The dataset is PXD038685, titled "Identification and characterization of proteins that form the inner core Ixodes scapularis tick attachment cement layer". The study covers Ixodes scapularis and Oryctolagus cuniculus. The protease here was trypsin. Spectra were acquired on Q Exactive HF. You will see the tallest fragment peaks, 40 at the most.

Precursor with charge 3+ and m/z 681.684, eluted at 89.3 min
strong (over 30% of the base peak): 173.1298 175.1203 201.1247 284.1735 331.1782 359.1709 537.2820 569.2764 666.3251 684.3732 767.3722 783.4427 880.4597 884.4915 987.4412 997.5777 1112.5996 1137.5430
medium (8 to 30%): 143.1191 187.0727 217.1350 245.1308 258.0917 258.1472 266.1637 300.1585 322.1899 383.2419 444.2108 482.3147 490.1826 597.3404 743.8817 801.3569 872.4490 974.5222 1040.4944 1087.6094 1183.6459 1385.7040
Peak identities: y2+ +HK = 284.1735, y3+ +V = 383.2419, y4+ +V = 482.3147, y5+ +D = 597.3404, y6+ +S = 684.3732, y7+ +V = 783.4427, y8+ +T = 884.4915, y9+ +L = 997.5777, y10+ +D = 1112.5996, y11+ +A = 1183.6459, y13+ +SD = 1385.7040, y14++ +T = 743.8817, y17++ +SGI = 872.4490, b2+ +AD = 187.0727, b3+ +L = 300.1585, b5+ +SG = 444.2108, y2-H2O+ = 266.1637, int LS-CO = 173.1298, int LS = 201.1247, int LSG = 258.1472
Potential peptides:
- ADLSGITSDADLTVSDVVHK	99%
Chemical formula: C86H143N23O34; Theoretical neutral mass: 2042.0168 Da; Matched intensity: 50%; Bonds covered: 15 of 19; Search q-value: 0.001; Measured neutral mass: 2042.030 Da